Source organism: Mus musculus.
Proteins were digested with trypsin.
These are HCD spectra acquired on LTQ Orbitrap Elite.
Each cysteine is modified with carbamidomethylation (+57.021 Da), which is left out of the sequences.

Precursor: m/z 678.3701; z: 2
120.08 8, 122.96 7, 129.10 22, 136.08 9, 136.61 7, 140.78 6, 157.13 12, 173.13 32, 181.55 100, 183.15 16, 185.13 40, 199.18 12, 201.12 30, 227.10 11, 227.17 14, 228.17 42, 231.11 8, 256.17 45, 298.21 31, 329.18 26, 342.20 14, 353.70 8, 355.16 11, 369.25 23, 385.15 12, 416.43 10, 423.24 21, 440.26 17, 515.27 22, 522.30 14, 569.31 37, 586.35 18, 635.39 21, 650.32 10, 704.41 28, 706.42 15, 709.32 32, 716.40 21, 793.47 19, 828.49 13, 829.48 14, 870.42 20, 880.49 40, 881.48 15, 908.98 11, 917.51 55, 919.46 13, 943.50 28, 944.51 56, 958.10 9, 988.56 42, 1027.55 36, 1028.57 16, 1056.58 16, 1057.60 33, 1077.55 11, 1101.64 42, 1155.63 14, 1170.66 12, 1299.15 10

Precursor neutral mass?
1354.726 Da, the result of (m/z minus 1.00728) times 2.

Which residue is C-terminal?
Arginine, i.e. R.

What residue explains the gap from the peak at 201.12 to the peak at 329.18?
A gap of 128.06 fits glutamine (Q), residue mass 128.06.

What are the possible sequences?
SIQFSSALVFTR, almost certain

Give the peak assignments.
120.08 → imm(F)
173.13 → a2
201.12 → b2
329.18 → b3
423.24 → y3
522.30 → y4
569.31 → y10-H2O++
635.39 → y5
650.32 → b6
706.42 → y6
793.47 → y7
880.49 → y8
1027.55 → y9
1155.63 → y10

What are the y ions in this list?
y3, y4, y5, y6, y7, y8, y9 and y10.

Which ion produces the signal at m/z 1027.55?
Identity of m/z 1027.55: y9 - the last 9 residues (FSSALVFTR), charge 1+.

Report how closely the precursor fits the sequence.
Calculated m/z 678.3695 implies an error of +0.8 ppm.

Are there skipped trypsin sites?
The peptide contains none.